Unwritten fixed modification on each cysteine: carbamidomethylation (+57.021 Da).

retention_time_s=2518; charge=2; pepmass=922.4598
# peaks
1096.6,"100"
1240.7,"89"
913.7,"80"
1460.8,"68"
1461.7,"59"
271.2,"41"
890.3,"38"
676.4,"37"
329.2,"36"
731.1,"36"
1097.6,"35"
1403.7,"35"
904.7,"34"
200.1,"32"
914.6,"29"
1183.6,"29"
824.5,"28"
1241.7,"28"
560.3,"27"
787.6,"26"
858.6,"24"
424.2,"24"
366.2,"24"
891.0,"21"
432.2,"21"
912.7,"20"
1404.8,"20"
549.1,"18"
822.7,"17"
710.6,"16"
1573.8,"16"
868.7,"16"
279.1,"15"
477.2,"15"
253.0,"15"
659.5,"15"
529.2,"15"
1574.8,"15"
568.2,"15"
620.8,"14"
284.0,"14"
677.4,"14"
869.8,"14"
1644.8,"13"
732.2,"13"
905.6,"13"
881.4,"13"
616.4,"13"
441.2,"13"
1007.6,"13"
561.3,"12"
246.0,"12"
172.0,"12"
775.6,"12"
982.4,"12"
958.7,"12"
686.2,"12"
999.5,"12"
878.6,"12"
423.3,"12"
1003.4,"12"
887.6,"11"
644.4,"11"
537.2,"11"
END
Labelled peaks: 329.2 -> y3, 529.2 -> y5, 676.4 -> y6, 999.5 -> y9, 1096.6 -> y10, 1183.6 -> y11, 1240.7 -> y12, 620.8 -> y12++, 1403.7 -> y13, 1460.8 -> y14, 731.1 -> y14++, 1573.8 -> y15, 787.6 -> y15++, 1644.8 -> y16, 858.6 -> y17++, 200.1 -> b2, 271.2 -> b3, 366.2 -> b4-H2O, 423.3 -> b5-H2O, 424.2 -> b5-NH3, 644.4 -> b7-NH3, 172.0 -> a2, 441.2 -> b5 or y4-NH3, 913.7 -> prec-H2O++, 677.4 -> y6 iso1, 1097.6 -> y10 iso1, 1241.7 -> y12 iso1, 1404.8 -> y13 iso1, 1461.7 -> y14 iso1, 1574.8 -> y15 iso1
Sequences that fit:
#1 QAALGYGSPSHVFAEGPR (confidence 99%)
Calculated mass: 1842.9013 Da | Intensity explained: 63% | Cleavages seen: 12 of 17 | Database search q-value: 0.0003 | Residues whose order the peaks leave open: S10-V12, A14-E15, G16-R18

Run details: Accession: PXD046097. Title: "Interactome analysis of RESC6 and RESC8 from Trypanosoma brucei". Sampled organism(s): Trypanosoma brucei. Sample conditions: strain: procyclic form 29-13; material: mitochondrial extract; extract: streptavidin pulldown of biotinylated proteins; genotype: RESC6-TurboID, RESC14 RNAi. The digest was prepared with trypsin. MS instrument: Orbitrap Fusion Lumos | fragmentation: HCD. The fragment scans are low resolution (about ±0.5 m/z).